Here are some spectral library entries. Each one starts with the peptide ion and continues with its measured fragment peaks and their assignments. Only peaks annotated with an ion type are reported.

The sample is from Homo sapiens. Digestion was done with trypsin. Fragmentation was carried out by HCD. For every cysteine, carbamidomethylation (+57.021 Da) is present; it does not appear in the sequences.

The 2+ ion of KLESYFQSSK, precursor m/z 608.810
101.071[5] [imm. Q] 102.056[5] [imm. E] 120.081[17] [imm. F]
129.102[100] [y1-H2O] 130.086[9] [y1-NH3] 136.075[21] [imm. Y]
147.113[25] [y1] 234.145[7] [y2] 242.186[6] [b2]
321.178[12] [y3] 449.238[7] [y4] 846.390[18] [y7]
957.416[9] [y8-H2O] 975.446[48] [y8] 1088.522[23] [y9]
Assignment confidence: 0.90

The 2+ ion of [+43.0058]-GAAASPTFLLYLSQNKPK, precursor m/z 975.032
120.081[3] [imm. F] 129.102[8] [y1-H2O] 144.077[6] [a2]
159.076[4] [int AS] 172.072[38] [b2] 181.097[4] [int PT-H2O]
199.108[6] [int PT] 215.114[9] [a3] 216.098[4] [int SQ]
226.155[4] [y2-H2O] 230.114[7] [int AAS] 243.109[100] [b3]
243.145[9] [int NK] 244.166[17] [y2] 268.130[3] [int SPT-H2O]
277.155[3] [int LY] 286.140[3] [int SPT] 314.146[63] [b4]
328.166[10] [int PTF-H2O] 330.140[3] [int SQN] 346.176[12] [int PTF]
372.260[6] [y3] 373.183[3] [a5] 383.167[7] [b5-H2O]
390.239[3] [int LLY] 401.178[19] [b5] 433.208[3] [int SPTF]
458.236[4] [int SQNK] 459.260[16] [int PTFL] 486.303[7] [y4]
572.345[10] [int PTFLL] 581.268[3] [b7-H2O] 614.361[6] [y5]
701.394[22] [y6] 728.336[4] [b8-H2O] 735.409[9] [int PTFLLY]
774.943[5] [y13^2+] 814.478[15] [y7] 960.515[4] [y8-NH3]
977.542[31] [y8] 1090.625[24] [y9] 1203.711[14] [y10]
1350.781[9] [y11] 1451.827[4] [y12] 1531.857[6] [y13-NH3]
1548.879[32] [y13] 1635.912[11] [y14] 1706.953[3] [y15]
Assignment confidence: 0.99